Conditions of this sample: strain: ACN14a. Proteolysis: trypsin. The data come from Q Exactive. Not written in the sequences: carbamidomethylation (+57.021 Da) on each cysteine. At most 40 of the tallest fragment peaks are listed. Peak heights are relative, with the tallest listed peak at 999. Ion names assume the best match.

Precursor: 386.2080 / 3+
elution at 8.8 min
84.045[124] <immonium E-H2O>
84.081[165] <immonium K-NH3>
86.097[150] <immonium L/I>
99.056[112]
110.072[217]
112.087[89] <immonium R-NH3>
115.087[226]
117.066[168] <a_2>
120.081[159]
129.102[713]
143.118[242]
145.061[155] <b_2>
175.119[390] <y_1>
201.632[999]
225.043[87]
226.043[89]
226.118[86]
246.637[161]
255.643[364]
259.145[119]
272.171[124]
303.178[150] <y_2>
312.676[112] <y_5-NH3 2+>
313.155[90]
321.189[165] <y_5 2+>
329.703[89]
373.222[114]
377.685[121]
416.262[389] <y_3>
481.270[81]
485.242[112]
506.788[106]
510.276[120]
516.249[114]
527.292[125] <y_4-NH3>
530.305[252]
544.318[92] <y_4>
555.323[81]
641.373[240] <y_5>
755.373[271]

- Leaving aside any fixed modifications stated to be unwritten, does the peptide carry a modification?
  No, there is none to report.

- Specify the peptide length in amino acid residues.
  Length: 10 residues.

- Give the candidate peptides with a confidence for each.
  1) GSEKNPQLQR (almost certain)